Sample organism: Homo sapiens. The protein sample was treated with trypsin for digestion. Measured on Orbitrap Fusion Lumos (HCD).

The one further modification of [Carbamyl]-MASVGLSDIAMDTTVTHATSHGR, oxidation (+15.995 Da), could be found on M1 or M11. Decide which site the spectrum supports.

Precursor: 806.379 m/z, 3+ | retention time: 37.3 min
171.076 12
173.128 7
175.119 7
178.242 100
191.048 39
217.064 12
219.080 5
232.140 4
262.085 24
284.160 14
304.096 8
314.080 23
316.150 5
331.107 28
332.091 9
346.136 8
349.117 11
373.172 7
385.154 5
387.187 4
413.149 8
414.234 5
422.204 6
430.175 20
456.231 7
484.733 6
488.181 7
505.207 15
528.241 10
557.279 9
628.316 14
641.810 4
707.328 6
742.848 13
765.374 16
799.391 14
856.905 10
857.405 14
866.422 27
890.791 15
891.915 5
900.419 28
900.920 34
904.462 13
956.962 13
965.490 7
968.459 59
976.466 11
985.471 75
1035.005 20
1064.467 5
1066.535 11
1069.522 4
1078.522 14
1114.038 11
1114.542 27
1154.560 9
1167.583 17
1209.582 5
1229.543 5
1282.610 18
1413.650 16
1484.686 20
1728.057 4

The observation of b1 at 191.048, y17++ at 900.419 and y19++ at 985.471 is consistent with M1 and inconsistent with M11. The site of modification is M1; the peptide is [Carbamyl]-M[Oxidation]ASVGLSDIAMDTTVTHATSHGR.

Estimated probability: 90%
Annotation: 175.12 (y1), 232.14 (y2), 456.23 (y4), 557.28 (y5), 628.32 (y6), 765.37 (y7), 866.42 (y8), 965.49 (y9), 1066.54 (y10), 1167.58 (y11), 1282.61 (y12), 641.81 (y12++), 1413.65 (y13), 707.33 (y13++), 1484.69 (y14), 742.85 (y14++), 799.39 (y15++), 856.91 (y16++), 900.42 (y17++), 956.96 (y18++), 985.47 (y19++), 1035.01 (y20++), 1078.52 (y21++), 1114.04 (y22++), 191.05 (b1), 262.09 (b2), 349.12 (b3), 505.21 (b5), 891.92 (y17-NH3++), 976.47 (y19-H2O++), 1069.52 (y21-H2O++), 331.11 (b3-H2O), 430.18 (b4-H2O), 316.15 (internal LSD), 373.17 (internal GLSD), 387.19 (internal SDIA), 857.41 (y16++ isotope), 900.92 (y17++ isotope), 1114.54 (y22++ isotope)